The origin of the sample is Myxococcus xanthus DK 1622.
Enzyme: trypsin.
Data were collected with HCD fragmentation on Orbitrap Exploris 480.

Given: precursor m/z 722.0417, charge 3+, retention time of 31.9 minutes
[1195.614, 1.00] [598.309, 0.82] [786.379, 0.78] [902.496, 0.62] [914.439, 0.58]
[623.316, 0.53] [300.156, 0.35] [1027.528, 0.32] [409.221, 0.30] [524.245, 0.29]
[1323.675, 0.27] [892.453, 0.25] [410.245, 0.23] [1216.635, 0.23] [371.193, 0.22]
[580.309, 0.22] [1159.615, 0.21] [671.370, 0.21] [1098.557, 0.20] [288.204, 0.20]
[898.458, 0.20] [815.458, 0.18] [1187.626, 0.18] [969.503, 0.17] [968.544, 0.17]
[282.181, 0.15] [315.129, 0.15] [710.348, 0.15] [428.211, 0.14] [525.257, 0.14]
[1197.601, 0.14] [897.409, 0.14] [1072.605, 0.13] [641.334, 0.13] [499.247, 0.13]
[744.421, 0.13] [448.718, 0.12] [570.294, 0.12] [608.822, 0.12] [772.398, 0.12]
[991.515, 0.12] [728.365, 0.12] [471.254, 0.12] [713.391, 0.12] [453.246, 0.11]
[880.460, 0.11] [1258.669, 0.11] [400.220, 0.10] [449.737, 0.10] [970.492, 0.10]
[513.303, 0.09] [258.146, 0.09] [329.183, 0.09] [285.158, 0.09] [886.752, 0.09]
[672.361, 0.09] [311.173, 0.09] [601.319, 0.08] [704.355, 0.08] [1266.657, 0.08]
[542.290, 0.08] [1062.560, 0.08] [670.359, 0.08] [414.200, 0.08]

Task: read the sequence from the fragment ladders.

At charge 3+, a precursor m/z of 722.0417 gives a neutral mass of 2163.103 Da.

Reading the y ions from the C-terminus, with water plus a proton (19.018) as the start:
y 409.221: +390.203 = a stretch that the mass alone does not identify
y 524.245: +115.024 = D
y 623.316: +99.071 = V
y 786.379: +163.063 = Y
y 914.439: +128.060 = Q
y 1027.528: +113.089 = L/I
y 1098.557: +71.029 = A
y 1195.614: +97.057 = P
y 1266.657: +71.043 = A
y 1323.675: +57.018 = G
From: last y ion; to: whole peptide (MH+); difference: 840.44 = a stretch that the mass alone does not identify

Stepping through the b ions from the N-terminus, beginning from a proton (1.007):
b 300.156: +299.149 = possibly L/I + W (order not shown)
b 371.193: +71.037 = A
b 428.211: +57.018 = G
b 499.247: +71.036 = A
b 570.294: +71.047 = A
b 641.334: +71.040 = A
b 728.365: +87.031 = S
b 898.458: +170.093 = possibly A + V, or G + L/I (order not shown)
b 969.503: +71.045 = A

Given the precursor mass, the b ion at 728.365 and the y ion at 1323.675 break bonds that are 113.08 apart: L/I

Result: [299.149]AGAAASLGAPALQYVD[390.203], incomplete where a mass is shown. Mass does not tell L from I, so L stands for either.

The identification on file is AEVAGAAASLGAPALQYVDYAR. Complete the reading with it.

- AEV: calculated 299.148, observed 299.149
- YAR: calculated 390.202, observed 390.203
Calculated mass 2163.096 Da; observed 2163.103 Da.

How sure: 0.99
Ion assignments: 409.221 = y3, 524.245 = y4, 623.316 = y5, 786.379 = y6, 914.439 = y7, 1027.528 = y8, 1098.557 = y9, 1195.614 = y10, 598.309 = y10++, 1266.657 = y11, 1323.675 = y12, 300.156 = b3, 371.193 = b4, 428.211 = b5, 499.247 = b6, 570.294 = b7, 641.334 = b8, 728.365 = b9, 898.458 = b11, 969.503 = b12, 897.409 = y7-NH3, 448.718 = y7-H2O++, 710.348 = b9-H2O, 880.460 = b11-H2O, 400.220 = a5, 471.254 = a6, 258.146 = int(SLG), 282.181 = int(PAL), 329.183 = int(ASLG)
Likely interfering peptide: NLGPAVDDLNFIR, charge 2, m/z 722.39; its peaks: 285.158 = b3, 288.204 = y2, 453.246 = b5, 892.453 = y7, 1062.560 = y9, 1159.615 = y10, 1216.635 = y11